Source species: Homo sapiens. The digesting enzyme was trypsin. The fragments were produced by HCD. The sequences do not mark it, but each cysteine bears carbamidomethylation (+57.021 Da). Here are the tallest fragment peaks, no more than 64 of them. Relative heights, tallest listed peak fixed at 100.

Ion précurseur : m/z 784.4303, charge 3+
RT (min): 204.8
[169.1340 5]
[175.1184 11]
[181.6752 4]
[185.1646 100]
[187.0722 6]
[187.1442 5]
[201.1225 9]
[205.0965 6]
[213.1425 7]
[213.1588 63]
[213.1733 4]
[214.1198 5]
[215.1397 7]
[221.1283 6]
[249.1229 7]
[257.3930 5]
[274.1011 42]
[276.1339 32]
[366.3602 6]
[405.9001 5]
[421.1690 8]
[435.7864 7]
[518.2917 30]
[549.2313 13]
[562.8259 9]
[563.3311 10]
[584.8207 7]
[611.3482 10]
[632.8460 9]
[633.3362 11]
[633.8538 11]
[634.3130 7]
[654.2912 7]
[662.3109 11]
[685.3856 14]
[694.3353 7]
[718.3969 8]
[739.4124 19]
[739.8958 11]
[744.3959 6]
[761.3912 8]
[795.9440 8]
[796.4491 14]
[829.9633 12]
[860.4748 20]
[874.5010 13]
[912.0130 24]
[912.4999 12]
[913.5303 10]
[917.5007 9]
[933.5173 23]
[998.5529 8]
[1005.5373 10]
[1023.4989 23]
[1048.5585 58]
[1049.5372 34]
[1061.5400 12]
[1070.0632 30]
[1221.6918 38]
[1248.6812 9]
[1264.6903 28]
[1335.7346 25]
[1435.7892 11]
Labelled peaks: [(175.1184, "y1 +R"), (518.2917, "y4 +LTE"), (874.5010, "y7 +LKD"), (562.8259, "y9 2+ +HL"), (1221.6918, "y10 +P"), (611.3482, "y10 2+"), (1335.7346, "y11 +N"), (912.0130, "y15 2+"), (1048.5585, "y18 2+ +SGE"), (795.9440, "b14 2+"), (917.5007, "b16 2+ +KD"), (744.3959, "y6-NH3"), (829.9633, "y14-NH3 2+"), (274.1011, "SGE internal"), (421.1690, "SGEF internal"), (563.3311, "y9 2+ isotope"), (796.4491, "b14 2+ isotope")]
ID: [Carbamyl]-VLSGEFQIVNPHLLKDLTER (probable, 90%)
Elemental formula: C105H171N29O32
Error: +1.9 ppm
Source protein: Ribonucleoside-diphosphate reductase large subunit (RRM1, P23921)
Measured neutral mass: 2350.269 Da
Residues whose order the peaks leave open: V1-L2, S3-E5, F6-V9, H12-L13, K15-D16, L17-E19